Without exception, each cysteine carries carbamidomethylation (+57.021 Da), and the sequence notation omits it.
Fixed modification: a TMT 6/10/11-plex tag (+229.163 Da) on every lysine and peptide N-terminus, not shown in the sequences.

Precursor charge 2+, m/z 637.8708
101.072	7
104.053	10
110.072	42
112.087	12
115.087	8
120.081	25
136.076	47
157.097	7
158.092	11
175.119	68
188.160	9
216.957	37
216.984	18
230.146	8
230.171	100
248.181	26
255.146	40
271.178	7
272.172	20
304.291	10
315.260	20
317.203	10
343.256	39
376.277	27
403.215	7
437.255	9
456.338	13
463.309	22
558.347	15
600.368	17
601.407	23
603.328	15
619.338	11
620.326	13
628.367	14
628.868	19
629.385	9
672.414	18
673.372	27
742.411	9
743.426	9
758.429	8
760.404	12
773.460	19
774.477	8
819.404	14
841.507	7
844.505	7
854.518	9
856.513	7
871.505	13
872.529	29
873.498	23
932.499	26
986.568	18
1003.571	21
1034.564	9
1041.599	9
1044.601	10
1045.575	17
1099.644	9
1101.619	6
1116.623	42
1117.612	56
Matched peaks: [(104.053, "Imm-M"), (112.087, "Imm-R-NH3"), (158.092, "y1-NH3"), (175.119, "y1"), (230.171, "cleaved tag"), (255.146, "y2-NH3"), (272.172, "y2"), (315.260, "a1"), (343.256, "b1"), (403.215, "y3"), (456.338, "b2"), (603.328, "y5"), (628.868, "prec-H2O²⁺"), (672.414, "b4"), (773.460, "b5"), (819.404, "y7"), (854.518, "b6-H2O"), (872.529, "b6"), (1003.571, "b7")]
Proposed peptide: LLSETVMPR
Reliability: secure
Elemental formula: C53[13C]4H100N13[15N]O16S
Theoretical neutral mass: 1273.7267 Da
Error: +0.3 ppm
Intensity explained: 39%
Backbone bonds with an ion: 7 of 8
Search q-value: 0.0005
Protein: Catenin alpha-2 (Ctnna2, A0ABK0LFY4)
Location: 589-597
Measured neutral mass: 1273.727 Da
Stretches of unproven order: S3-E4

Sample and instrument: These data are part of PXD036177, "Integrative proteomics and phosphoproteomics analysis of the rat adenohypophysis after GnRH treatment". Taxon: Rattus norvegicus. Sample conditions: material: adenohypophysis; multiplexed conditions: negative control and GnRH (gonadorelin) treated. Proteins were digested with trypsin. Instrument used: Q Exactive HF. Fragmentation used: HCD.